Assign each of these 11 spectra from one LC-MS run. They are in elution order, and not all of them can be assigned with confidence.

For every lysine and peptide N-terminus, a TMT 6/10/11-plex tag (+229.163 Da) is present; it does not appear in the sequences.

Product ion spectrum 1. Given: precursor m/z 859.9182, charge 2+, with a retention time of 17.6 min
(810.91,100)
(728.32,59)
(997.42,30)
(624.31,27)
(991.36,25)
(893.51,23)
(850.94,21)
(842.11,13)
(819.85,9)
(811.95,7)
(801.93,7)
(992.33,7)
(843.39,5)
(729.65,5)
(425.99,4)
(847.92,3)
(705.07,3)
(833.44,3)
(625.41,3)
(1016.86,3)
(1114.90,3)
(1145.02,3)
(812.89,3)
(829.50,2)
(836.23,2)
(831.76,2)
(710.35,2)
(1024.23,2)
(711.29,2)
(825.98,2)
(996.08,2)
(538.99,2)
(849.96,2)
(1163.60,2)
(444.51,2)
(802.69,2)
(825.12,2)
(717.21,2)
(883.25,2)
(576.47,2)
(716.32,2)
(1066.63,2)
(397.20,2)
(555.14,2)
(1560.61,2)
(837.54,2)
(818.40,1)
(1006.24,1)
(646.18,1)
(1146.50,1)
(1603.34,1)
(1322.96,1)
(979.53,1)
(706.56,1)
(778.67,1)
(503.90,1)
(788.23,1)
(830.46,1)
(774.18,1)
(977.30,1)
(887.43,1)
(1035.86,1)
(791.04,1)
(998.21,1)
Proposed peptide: unassigned
Measured neutral mass: 1717.822 Da

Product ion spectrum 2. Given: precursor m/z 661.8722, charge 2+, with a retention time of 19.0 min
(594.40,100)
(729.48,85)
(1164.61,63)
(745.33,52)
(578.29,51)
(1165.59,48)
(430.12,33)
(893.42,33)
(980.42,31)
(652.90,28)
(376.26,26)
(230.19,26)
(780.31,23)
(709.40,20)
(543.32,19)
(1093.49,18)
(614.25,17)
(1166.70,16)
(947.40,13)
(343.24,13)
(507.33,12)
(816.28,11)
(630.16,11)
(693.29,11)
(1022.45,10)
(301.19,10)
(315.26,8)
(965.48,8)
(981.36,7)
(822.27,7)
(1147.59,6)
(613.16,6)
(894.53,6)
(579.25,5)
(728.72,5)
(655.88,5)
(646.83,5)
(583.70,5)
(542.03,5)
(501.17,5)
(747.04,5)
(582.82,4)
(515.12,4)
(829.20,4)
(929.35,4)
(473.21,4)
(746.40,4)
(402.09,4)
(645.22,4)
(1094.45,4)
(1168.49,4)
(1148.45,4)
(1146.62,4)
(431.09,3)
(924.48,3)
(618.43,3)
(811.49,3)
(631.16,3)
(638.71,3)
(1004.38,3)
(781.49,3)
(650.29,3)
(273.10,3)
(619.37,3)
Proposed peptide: AELADSMK, probability 95%
Measured neutral mass: 1321.730 Da
Annotated peaks:
(594.40,100) "y3"
(729.48,85) "b5"
(1164.61,63) "n/a"
(745.33,52) "n/a"
(578.29,51) "n/a"
(1165.59,48) "n/a"
(430.12,33) "b2"
(893.42,33) "y6"
(980.42,31) "n/a"
(652.90,28) "precursor-H2O 2+"
(376.26,26) "y1"
(230.19,26) "n/a"
(780.31,23) "y5"
(709.40,20) "y4"
(543.32,19) "b3"
(1093.49,18) "n/a"
(614.25,17) "b4"
(1166.70,16) "n/a"
(947.40,13) "b7"
(343.24,13) "n/a"
(507.33,12) "y2"
(816.28,11) "b6"
(630.16,11) "n/a"
(693.29,11) "n/a"
(1022.45,10) "y7"
(301.19,10) "b1"
(315.26,8) "n/a"
(965.48,8) "n/a"
(981.36,7) "n/a"
(822.27,7) "n/a"
(1147.59,6) "n/a"
(613.16,6) "n/a"
(894.53,6) "y6 M+1"
(579.25,5) "n/a"
(728.72,5) "n/a"
(655.88,5) "n/a"
(646.83,5) "n/a"
(583.70,5) "n/a"
(542.03,5) "n/a"
(501.17,5) "n/a"
(747.04,5) "n/a"
(582.82,4) "n/a"
(515.12,4) "n/a"
(829.20,4) "n/a"
(929.35,4) "b7-H2O"
(473.21,4) "n/a"
(746.40,4) "n/a"
(402.09,4) "a2"
(645.22,4) "n/a"
(1094.45,4) "n/a"
(1168.49,4) "n/a"
(1148.45,4) "n/a"
(1146.62,4) "n/a"
(431.09,3) "b2 M+1"
(924.48,3) "n/a"
(618.43,3) "n/a"
(811.49,3) "n/a"
(631.16,3) "n/a"
(638.71,3) "n/a"
(1004.38,3) "y7-H2O"
(781.49,3) "y5 M+1"
(650.29,3) "n/a"
(273.10,3) "a1"
(619.37,3) "n/a"

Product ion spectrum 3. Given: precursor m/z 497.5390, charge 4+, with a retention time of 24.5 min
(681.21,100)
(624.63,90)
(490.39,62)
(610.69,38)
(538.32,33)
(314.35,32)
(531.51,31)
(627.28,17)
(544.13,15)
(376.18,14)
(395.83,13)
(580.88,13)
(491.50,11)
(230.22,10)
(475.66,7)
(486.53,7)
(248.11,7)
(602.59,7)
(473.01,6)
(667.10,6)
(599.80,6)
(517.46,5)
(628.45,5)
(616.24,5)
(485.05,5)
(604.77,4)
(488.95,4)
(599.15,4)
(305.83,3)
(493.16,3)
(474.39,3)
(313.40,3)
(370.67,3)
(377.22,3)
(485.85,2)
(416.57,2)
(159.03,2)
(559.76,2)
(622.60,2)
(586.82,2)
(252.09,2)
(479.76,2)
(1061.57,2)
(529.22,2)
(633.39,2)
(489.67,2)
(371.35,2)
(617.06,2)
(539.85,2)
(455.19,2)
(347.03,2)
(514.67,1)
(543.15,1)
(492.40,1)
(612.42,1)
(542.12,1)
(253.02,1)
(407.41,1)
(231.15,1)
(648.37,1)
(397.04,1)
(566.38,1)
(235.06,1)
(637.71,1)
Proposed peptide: no reliable match
Measured neutral mass: 1986.127 Da

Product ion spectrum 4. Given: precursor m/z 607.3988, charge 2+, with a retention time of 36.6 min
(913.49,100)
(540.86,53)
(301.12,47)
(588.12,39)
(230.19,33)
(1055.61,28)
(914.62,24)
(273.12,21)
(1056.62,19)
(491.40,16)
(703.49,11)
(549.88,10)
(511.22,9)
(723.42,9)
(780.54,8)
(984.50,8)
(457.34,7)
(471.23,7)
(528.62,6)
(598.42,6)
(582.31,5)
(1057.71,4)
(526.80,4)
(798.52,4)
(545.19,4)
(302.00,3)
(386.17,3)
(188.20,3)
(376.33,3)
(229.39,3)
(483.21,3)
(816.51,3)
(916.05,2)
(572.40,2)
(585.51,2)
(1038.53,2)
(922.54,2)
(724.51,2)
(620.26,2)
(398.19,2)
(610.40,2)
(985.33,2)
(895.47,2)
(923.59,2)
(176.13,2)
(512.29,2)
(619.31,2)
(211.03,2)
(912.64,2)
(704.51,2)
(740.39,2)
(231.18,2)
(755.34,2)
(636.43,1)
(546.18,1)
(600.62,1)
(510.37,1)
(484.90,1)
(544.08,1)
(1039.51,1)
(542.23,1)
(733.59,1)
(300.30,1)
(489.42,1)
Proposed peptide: APLVLKD, probability 80%
Measured neutral mass: 1212.783 Da
Annotated peaks:
(913.49,100) "y6"
(540.86,53) "b6 2+"
(301.12,47) "b1"
(588.12,39) "n/a"
(230.19,33) "n/a"
(1055.61,28) "n/a"
(914.62,24) "y6 M+1"
(273.12,21) "a1"
(1056.62,19) "n/a"
(491.40,16) "y2"
(703.49,11) "y4"
(549.88,10) "n/a"
(511.22,9) "b3"
(723.42,9) "b5"
(780.54,8) "n/a"
(984.50,8) "n/a"
(457.34,7) "y6 2+"
(471.23,7) "n/a"
(528.62,6) "n/a"
(598.42,6) "precursor-H2O 2+"
(582.31,5) "a4"
(1057.71,4) "n/a"
(526.80,4) "n/a"
(798.52,4) "y5-H2O"
(545.19,4) "n/a"
(302.00,3) "n/a"
(386.17,3) "n/a"
(188.20,3) "n/a"
(376.33,3) "n/a"
(229.39,3) "n/a"
(483.21,3) "a3"
(816.51,3) "y5"
(916.05,2) "n/a"
(572.40,2) "n/a"
(585.51,2) "n/a"
(1038.53,2) "n/a"
(922.54,2) "n/a"
(724.51,2) "b5 M+1"
(620.26,2) "n/a"
(398.19,2) "b2"
(610.40,2) "b4"
(985.33,2) "n/a"
(895.47,2) "y6-H2O"
(923.59,2) "n/a"
(176.13,2) "n/a"
(512.29,2) "b3 M+1"
(619.31,2) "n/a"
(211.03,2) "n/a"
(912.64,2) "n/a"
(704.51,2) "y4 M+1"
(740.39,2) "n/a"
(231.18,2) "n/a"
(755.34,2) "n/a"
(636.43,1) "n/a"
(546.18,1) "n/a"
(600.62,1) "n/a"
(510.37,1) "n/a"
(484.90,1) "n/a"
(544.08,1) "n/a"
(1039.51,1) "n/a"
(542.23,1) "n/a"
(733.59,1) "n/a"
(300.30,1) "n/a"
(489.42,1) "n/a"

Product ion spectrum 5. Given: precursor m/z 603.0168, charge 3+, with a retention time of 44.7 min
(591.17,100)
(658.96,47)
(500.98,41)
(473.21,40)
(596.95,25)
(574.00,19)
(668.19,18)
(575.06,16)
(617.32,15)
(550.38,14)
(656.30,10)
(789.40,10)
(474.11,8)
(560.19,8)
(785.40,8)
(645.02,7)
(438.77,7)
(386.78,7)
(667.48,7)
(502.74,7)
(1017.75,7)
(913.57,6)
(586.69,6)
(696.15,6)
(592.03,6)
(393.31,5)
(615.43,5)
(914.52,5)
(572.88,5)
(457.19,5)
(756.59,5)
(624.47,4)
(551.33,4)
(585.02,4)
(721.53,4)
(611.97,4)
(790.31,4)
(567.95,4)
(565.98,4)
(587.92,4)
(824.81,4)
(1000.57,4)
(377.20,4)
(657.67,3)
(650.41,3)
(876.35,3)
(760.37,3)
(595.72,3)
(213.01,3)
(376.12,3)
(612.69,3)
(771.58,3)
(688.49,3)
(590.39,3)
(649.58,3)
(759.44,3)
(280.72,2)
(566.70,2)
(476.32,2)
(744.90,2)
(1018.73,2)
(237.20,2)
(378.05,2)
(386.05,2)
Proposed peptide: not identified
Measured neutral mass: 1806.029 Da

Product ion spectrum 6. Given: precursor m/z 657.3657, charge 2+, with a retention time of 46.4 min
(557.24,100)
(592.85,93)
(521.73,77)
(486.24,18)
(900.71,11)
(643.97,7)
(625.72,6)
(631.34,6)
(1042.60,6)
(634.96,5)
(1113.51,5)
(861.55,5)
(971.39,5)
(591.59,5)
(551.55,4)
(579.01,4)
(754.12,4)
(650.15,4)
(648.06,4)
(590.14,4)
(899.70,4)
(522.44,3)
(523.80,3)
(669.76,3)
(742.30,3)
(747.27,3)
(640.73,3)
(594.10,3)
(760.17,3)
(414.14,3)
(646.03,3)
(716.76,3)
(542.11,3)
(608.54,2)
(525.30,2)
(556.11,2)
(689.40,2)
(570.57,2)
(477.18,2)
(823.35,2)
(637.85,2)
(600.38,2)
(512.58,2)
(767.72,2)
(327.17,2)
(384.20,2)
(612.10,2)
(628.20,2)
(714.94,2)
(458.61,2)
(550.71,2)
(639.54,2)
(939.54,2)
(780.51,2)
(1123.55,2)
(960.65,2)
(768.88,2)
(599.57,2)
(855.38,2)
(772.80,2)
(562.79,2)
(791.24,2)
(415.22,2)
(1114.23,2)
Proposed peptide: unidentified
Measured neutral mass: 1312.717 Da

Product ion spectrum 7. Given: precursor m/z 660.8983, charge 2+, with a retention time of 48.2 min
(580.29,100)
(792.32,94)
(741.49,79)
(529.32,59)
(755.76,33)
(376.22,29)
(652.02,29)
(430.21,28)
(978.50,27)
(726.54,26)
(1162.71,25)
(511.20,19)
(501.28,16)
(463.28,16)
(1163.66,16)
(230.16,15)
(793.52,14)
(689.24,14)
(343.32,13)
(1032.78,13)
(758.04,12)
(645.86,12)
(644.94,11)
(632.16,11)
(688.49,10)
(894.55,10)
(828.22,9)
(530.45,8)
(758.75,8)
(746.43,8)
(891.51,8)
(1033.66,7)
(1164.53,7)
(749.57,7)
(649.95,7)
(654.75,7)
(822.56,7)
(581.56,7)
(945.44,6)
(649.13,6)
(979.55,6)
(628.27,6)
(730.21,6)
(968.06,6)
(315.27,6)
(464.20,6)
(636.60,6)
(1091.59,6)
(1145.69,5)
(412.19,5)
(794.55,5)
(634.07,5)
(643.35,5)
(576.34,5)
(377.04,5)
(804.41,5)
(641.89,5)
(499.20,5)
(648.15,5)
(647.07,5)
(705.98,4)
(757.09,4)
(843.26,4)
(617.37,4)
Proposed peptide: LSVPDGFK, probability 70%
Measured neutral mass: 1319.782 Da
Annotated peaks:
(580.29,100) "y3"
(792.32,94) "y5"
(741.49,79) "b5"
(529.32,59) "b3"
(755.76,33) "n/a"
(376.22,29) "y1"
(652.02,29) "precursor-H2O 2+"
(430.21,28) "b2"
(978.50,27) "y7"
(726.54,26) "n/a"
(1162.71,25) "n/a"
(511.20,19) "b3-H2O"
(501.28,16) "a3"
(463.28,16) "n/a"
(1163.66,16) "n/a"
(230.16,15) "n/a"
(793.52,14) "y5 M+1"
(689.24,14) "n/a"
(343.32,13) "b1"
(1032.78,13) "n/a"
(758.04,12) "n/a"
(645.86,12) "n/a"
(644.94,11) "n/a"
(632.16,11) "n/a"
(688.49,10) "n/a"
(894.55,10) "n/a"
(828.22,9) "n/a"
(530.45,8) "b3 M+1"
(758.75,8) "n/a"
(746.43,8) "n/a"
(891.51,8) "y6"
(1033.66,7) "n/a"
(1164.53,7) "n/a"
(749.57,7) "n/a"
(649.95,7) "n/a"
(654.75,7) "n/a"
(822.56,7) "n/a"
(581.56,7) "n/a"
(945.44,6) "b7"
(649.13,6) "n/a"
(979.55,6) "y7 M+1"
(628.27,6) "n/a"
(730.21,6) "n/a"
(968.06,6) "n/a"
(315.27,6) "a1"
(464.20,6) "n/a"
(636.60,6) "n/a"
(1091.59,6) "n/a"
(1145.69,5) "n/a"
(412.19,5) "b2-H2O"
(794.55,5) "n/a"
(634.07,5) "n/a"
(643.35,5) "n/a"
(576.34,5) "n/a"
(377.04,5) "y1 M+1"
(804.41,5) "n/a"
(641.89,5) "n/a"
(499.20,5) "n/a"
(648.15,5) "n/a"
(647.07,5) "n/a"
(705.98,4) "n/a"
(757.09,4) "n/a"
(843.26,4) "n/a"
(617.37,4) "n/a"

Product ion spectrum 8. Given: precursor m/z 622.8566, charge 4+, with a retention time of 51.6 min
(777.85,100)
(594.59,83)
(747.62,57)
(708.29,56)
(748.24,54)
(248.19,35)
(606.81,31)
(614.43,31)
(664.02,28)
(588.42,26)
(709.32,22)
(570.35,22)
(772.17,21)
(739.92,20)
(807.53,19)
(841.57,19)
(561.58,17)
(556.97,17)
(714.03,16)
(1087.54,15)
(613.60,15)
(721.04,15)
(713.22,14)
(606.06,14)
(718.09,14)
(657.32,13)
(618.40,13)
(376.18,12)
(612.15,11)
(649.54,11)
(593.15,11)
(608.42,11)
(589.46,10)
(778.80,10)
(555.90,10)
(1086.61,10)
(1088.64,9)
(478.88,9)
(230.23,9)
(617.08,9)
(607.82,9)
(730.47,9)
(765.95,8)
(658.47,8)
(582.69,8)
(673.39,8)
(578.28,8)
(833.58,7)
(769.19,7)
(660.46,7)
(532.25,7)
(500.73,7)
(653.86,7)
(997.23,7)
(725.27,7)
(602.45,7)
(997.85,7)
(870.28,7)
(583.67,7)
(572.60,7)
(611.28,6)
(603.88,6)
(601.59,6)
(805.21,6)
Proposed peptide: unknown
Measured neutral mass: 2487.397 Da

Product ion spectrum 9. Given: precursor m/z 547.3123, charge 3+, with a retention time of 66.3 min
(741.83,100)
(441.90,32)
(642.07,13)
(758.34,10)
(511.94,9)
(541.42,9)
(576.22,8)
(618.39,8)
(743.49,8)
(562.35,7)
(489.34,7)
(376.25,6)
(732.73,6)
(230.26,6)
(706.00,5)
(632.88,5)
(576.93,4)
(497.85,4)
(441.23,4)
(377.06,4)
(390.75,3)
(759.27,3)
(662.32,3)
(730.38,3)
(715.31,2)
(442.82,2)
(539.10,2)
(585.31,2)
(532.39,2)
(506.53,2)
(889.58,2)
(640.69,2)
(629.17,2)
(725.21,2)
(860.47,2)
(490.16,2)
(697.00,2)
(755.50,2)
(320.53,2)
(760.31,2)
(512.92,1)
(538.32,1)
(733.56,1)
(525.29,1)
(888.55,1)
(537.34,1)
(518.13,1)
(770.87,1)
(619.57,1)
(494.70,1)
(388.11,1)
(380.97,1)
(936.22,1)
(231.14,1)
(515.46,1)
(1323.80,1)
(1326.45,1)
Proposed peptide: EMYNDLLRK, probability 45%
Measured neutral mass: 1638.915 Da
Annotated peaks:
(741.83,100) "n/a"
(441.90,32) "b5 2+"
(642.07,13) "n/a"
(758.34,10) "y4"
(511.94,9) "n/a"
(541.42,9) "precursor-H2O 3+"
(576.22,8) "y7 2+"
(618.39,8) "n/a"
(743.49,8) "n/a"
(562.35,7) "n/a"
(489.34,7) "b6-H2O 2+"
(376.25,6) "y1"
(732.73,6) "n/a"
(230.26,6) "n/a"
(706.00,5) "n/a"
(632.88,5) "n/a"
(576.93,4) "n/a"
(497.85,4) "n/a"
(441.23,4) "n/a"
(377.06,4) "n/a"
(390.75,3) "n/a"
(759.27,3) "y4 M+1"
(662.32,3) "n/a"
(730.38,3) "n/a"
(715.31,2) "n/a"
(442.82,2) "n/a"
(539.10,2) "n/a"
(585.31,2) "n/a"
(532.39,2) "n/a"
(506.53,2) "n/a"
(889.58,2) "n/a"
(640.69,2) "n/a"
(629.17,2) "n/a"
(725.21,2) "n/a"
(860.47,2) "n/a"
(490.16,2) "n/a"
(697.00,2) "n/a"
(755.50,2) "n/a"
(320.53,2) "n/a"
(760.31,2) "n/a"
(512.92,1) "n/a"
(538.32,1) "n/a"
(733.56,1) "n/a"
(525.29,1) "n/a"
(888.55,1) "n/a"
(537.34,1) "n/a"
(518.13,1) "n/a"
(770.87,1) "n/a"
(619.57,1) "n/a"
(494.70,1) "n/a"
(388.11,1) "n/a"
(380.97,1) "n/a"
(936.22,1) "n/a"
(231.14,1) "n/a"
(515.46,1) "n/a"
(1323.80,1) "n/a"
(1326.45,1) "n/a"

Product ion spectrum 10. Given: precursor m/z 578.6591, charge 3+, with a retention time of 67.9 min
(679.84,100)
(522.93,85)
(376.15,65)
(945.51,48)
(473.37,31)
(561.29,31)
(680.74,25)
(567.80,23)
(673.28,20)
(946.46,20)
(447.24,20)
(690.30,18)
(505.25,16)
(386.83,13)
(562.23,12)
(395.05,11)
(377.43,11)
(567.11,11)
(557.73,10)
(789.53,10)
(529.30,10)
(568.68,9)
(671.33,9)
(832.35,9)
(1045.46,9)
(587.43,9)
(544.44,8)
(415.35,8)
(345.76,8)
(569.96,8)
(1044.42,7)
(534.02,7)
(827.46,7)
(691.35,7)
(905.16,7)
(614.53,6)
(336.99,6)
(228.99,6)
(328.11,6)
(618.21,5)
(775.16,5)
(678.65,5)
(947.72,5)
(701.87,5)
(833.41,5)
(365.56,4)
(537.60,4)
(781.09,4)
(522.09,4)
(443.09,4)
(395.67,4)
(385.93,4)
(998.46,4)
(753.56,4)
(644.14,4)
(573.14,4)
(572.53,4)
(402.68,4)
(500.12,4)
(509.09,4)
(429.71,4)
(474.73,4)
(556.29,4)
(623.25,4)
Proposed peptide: MIWDGIVENAK, probability 99%
Measured neutral mass: 1732.955 Da
Annotated peaks:
(679.84,100) "b10 2+"
(522.93,85) "b7 2+"
(376.15,65) "y1"
(945.51,48) "b6"
(473.37,31) "b6 2+"
(561.29,31) "y3"
(680.74,25) "n/a"
(567.80,23) "n/a"
(673.28,20) "y4-NH3"
(946.46,20) "b6 M+1"
(447.24,20) "y2"
(690.30,18) "y4"
(505.25,16) "n/a"
(386.83,13) "n/a"
(562.23,12) "y3 M+1"
(395.05,11) "y5 2+"
(377.43,11) "n/a"
(567.11,11) "n/a"
(557.73,10) "n/a"
(789.53,10) "y5"
(529.30,10) "n/a"
(568.68,9) "n/a"
(671.33,9) "b10-H2O 2+ or b10-NH3 2+"
(832.35,9) "b5"
(1045.46,9) "n/a"
(587.43,9) "b8 2+"
(544.44,8) "n/a"
(415.35,8) "n/a"
(345.76,8) "y4 2+"
(569.96,8) "n/a"
(1044.42,7) "b7"
(534.02,7) "n/a"
(827.46,7) "n/a"
(691.35,7) "y4 M+1"
(905.16,7) "n/a"
(614.53,6) "n/a"
(336.99,6) "n/a"
(228.99,6) "n/a"
(328.11,6) "n/a"
(618.21,5) "n/a"
(775.16,5) "n/a"
(678.65,5) "n/a"
(947.72,5) "n/a"
(701.87,5) "n/a"
(833.41,5) "b5 M+1"
(365.56,4) "n/a"
(537.60,4) "n/a"
(781.09,4) "n/a"
(522.09,4) "n/a"
(443.09,4) "n/a"
(395.67,4) "n/a"
(385.93,4) "n/a"
(998.46,4) "n/a"
(753.56,4) "n/a"
(644.14,4) "n/a"
(573.14,4) "n/a"
(572.53,4) "n/a"
(402.68,4) "n/a"
(500.12,4) "n/a"
(509.09,4) "n/a"
(429.71,4) "n/a"
(474.73,4) "n/a"
(556.29,4) "n/a"
(623.25,4) "n/a"

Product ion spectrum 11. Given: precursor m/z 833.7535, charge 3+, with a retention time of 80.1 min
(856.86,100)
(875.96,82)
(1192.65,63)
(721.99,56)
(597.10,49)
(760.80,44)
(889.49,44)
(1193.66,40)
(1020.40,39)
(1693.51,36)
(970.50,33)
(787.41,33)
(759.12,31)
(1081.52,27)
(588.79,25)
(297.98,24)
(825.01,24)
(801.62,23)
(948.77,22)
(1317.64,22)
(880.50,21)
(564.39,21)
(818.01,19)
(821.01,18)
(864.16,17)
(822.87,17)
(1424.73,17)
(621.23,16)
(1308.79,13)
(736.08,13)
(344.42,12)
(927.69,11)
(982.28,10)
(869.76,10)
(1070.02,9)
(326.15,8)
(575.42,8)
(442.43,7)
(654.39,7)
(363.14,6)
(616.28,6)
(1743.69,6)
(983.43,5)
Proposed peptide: unassigned
Measured neutral mass: 2498.239 Da

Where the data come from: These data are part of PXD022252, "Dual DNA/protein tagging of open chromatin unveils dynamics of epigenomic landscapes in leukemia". Species sampled: Homo sapiens. Recorded for this sample: material: nuclear lysate; extract: streptavidin enrichment of biotin-tagged chromatin proteins. The proteins were cleaved with trypsin. Instrument: LTQ Orbitrap (fragmentation by CID). The fragment scans are low resolution (about ±0.5 m/z).